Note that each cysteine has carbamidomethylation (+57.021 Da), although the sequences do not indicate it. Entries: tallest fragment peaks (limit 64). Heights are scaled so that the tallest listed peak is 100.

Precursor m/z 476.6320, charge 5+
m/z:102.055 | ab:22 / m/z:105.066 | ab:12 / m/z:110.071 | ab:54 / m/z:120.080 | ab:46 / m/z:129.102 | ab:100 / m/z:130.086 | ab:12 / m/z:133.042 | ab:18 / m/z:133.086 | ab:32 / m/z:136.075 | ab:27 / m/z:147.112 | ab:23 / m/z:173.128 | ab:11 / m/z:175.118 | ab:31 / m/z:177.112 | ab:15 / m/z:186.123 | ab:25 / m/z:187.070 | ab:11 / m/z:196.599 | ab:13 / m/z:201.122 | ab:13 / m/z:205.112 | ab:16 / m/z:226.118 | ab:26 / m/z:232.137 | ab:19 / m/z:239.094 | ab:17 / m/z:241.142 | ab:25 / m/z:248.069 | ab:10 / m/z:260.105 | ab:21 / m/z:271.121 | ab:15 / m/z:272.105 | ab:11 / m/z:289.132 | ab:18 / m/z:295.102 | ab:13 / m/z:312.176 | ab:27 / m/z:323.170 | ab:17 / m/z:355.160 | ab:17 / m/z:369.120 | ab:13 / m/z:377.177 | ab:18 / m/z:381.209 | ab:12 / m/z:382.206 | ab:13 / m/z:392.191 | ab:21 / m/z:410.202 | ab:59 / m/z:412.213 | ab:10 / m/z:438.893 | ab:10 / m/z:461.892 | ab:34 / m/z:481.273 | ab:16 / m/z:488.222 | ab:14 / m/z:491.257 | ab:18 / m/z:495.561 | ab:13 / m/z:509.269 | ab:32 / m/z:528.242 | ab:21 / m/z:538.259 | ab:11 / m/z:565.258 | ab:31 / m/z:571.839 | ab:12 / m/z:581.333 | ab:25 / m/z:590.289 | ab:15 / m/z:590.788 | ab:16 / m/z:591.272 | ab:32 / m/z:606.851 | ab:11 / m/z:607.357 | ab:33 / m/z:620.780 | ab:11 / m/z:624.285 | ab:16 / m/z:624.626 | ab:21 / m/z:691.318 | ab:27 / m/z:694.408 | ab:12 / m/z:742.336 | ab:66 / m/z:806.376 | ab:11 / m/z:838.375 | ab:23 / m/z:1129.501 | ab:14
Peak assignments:
y(1): 175.12
y(2): 312.18
y(4): 528.24
y(5): 691.32
y(6): 838.38
y(7)(2+): 488.22
y(9): 1129.50
y(9)(2+): 565.26
y(9)(3+): 377.18
y(12)(2+): 742.34
y(13)(2+): 806.38
y(14)(3+): 591.27
y(15)(3+): 624.29
b(3): 323.17
b(4): 410.20
b(5): 509.27
y(10)-H2O(2+): 620.78
b(4)-H2O: 392.19
b(5)-H2O: 491.26
a(4): 382.21
a(5): 481.27
int. PQ: 226.12
int. VC: 260.11
int. CK: 289.13
int. PQE: 355.16
imm(E): 102.06
imm(H): 110.07
imm(F): 120.08
imm(C(cam)): 133.04
imm(Y): 136.08
Assignment: PPQSVVCKPQEPGHFYSEHR - 0.99
PTMs: only the fixed ones
Elemental formula: C105H155N31O31S
Error: +0.4 ppm
Matched intensity: 55%
Cleavages seen: 13 of 19
Protein: Angiomotin (AMOT, Q4VCS5)
Protein positions: 248-267
Neutral mass: 2378.124 Da

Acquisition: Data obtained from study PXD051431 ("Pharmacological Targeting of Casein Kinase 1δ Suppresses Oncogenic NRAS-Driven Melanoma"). Sample species: Homo sapiens. Sample details: material: cells; treatment: bait: FLAG-S-USP46; extract: tandem affinity purification (anti-FLAG then S-protein). Enzymatic digestion was performed using trypsin. The measurements used Q Exactive as the mass spectrometer and HCD for fragmentation.